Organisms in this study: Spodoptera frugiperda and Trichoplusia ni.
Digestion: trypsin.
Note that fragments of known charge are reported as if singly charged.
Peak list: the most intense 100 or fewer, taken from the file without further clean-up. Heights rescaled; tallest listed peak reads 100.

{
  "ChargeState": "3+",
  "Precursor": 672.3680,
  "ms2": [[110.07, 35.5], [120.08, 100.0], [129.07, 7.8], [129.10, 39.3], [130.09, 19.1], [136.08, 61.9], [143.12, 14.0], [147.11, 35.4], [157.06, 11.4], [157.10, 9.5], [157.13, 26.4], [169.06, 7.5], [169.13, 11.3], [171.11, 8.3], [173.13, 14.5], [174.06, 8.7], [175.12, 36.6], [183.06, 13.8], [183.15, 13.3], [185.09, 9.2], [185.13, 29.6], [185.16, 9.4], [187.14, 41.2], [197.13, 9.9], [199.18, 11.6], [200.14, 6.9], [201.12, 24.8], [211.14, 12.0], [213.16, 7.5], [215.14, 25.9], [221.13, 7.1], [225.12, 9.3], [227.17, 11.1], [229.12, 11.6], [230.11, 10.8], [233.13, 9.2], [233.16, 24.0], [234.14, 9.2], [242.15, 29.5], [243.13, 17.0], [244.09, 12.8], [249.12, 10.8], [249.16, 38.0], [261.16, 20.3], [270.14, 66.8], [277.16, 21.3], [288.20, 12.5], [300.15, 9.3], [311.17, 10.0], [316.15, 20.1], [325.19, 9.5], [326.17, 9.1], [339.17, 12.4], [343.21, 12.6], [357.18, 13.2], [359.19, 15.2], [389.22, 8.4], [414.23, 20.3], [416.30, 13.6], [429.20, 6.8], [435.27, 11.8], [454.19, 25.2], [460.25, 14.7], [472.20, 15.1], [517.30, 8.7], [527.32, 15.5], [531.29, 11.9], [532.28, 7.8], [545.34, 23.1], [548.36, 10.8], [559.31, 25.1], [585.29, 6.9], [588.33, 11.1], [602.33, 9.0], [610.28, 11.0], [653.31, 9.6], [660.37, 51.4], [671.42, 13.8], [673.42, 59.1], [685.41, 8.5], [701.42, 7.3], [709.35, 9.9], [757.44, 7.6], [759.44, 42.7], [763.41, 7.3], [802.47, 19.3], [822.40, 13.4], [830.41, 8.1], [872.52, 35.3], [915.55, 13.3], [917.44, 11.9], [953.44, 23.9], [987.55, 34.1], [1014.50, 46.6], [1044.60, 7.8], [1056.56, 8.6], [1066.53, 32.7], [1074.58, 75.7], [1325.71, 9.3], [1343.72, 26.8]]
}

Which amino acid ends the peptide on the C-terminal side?
It is lysine (K).

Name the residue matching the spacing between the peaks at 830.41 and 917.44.
A difference of 87.03 is observed; it matches serine (S), residue mass 87.03.

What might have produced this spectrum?
IALTQLTFLPSNNAAANQK
Estimated probability: 99%

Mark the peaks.
120.08 imm(F), 129.10 y(1)-H2O+, 130.09 y(1)-NH3+, 147.11 y(1)+, 157.13 a(2)+, 185.13 b(2)+, 389.22 y(3)+, 460.25 y(4)+, 527.32 b(5)+, 531.29 y(5)+, 602.33 y(6)+, 830.41 y(8)+, 917.44 y(9)+, 1014.50 y(10)+

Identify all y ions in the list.
y1, y3, y4, y5, y6, y8, y9 and y10.

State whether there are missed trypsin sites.
No site was missed.

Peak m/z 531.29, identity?
The peak at m/z 531.29 is y(5)+: the last 5 residues (AANQK), charge 1+.